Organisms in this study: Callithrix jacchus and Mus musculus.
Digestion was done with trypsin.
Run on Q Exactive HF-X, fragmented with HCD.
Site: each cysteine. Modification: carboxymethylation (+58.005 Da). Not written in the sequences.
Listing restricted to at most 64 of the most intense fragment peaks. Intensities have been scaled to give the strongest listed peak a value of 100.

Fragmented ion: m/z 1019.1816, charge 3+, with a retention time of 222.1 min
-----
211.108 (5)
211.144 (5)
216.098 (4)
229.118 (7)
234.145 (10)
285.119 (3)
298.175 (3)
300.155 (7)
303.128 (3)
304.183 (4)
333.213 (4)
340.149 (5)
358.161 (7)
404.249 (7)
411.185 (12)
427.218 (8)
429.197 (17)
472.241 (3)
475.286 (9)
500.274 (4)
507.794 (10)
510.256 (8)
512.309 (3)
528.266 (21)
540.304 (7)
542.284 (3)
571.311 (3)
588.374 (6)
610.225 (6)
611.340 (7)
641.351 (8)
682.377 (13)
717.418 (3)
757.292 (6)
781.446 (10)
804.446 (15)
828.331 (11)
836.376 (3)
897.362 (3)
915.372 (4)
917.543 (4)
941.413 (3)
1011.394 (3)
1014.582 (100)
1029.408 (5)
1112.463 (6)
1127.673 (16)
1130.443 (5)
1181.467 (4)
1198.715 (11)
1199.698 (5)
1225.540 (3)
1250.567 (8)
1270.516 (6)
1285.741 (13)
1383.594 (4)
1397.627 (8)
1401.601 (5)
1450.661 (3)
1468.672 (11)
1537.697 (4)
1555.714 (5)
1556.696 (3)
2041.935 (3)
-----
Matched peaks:
  234.145 y2
  333.213 y3
  404.249 y4
  475.286 y5
  588.374 y6
  717.418 y7
  804.446 y8
  1014.582 y10
  507.794 y10++
  1127.673 y11
  1198.715 y12
  1285.741 y13
  229.118 b2
  358.161 b3
  429.197 b4
  528.266 b5
  641.351 b6
  1250.567 b11
  1397.627 b12
  1468.672 b13
  1555.714 b14
  2041.935 b19
  211.108 b2-H2O
  340.149 b3-H2O
  411.185 b4-H2O
  510.256 b5-H2O
  1450.661 b13-H2O
  1537.697 b14-H2O
  500.274 a5
  211.144 internal IP
  216.098 internal NT
  285.119 internal SNT-H2O
  298.175 internal PIS
  300.155 internal VEA
  303.128 internal SNT
  427.218 internal PISE
  540.304 internal PISEI
  610.225 internal PDHCV
  611.340 internal PISEIA
  757.292 internal PDHCVF
Peptide candidates:
1. EVEAVIPDHCVFASNTSALPISEIAAVSK - 99%
Theoretical neutral mass: 3054.5220 Da | Precursor error: +0.3 ppm | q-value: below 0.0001 | Source protein: Trifunctional enzyme subunit alpha, mitochondrial (HADHA, F7HUX7) | Protein positions: 461-489 | Protein's organism: Callithrix jacchus